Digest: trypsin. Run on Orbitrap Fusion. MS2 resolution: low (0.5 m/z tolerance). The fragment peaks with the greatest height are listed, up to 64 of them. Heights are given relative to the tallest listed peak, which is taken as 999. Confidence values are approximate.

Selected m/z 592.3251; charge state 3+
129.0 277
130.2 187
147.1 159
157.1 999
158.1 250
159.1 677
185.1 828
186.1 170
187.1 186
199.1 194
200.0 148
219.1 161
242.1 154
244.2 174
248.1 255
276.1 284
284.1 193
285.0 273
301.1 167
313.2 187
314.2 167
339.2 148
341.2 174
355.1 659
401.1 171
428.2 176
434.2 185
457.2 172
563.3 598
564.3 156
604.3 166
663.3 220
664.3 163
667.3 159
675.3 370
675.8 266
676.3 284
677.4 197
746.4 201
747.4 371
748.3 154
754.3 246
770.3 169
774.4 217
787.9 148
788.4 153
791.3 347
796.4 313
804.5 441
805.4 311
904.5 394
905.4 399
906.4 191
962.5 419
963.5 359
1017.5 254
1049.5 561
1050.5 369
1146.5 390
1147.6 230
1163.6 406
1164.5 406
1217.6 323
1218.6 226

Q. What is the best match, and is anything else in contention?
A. {"AIAGLWNSGTGAIYRPK": "very strong, 98%"}

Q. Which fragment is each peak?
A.
y_1: 147.1
y_2: 244.2
y_4: 563.3
y_5: 676.3
y_6: 747.4
y_7: 804.5
y_8: 905.4
y_9: 962.5
y_10: 1049.5
y_11: 1163.6
y_12(2+): 675.3
y_15(2+): 796.4
b_2: 185.1
b_4: 313.2
y_1-18: 129.0
a_2: 157.1
immonium W: 159.1
y_4 13C: 564.3
y_6 13C: 748.3
y_8 13C: 906.4
y_10 13C: 1050.5

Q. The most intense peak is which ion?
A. You are looking at a_2 at m/z 157.1, which corresponds to the first 2 residues (AI), charge 1+, minus CO.

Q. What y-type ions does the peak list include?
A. y1, y2, y4, y5, y6, y7, y8, y9, y10, y11, y12 and y15.

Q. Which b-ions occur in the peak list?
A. b2 and b4.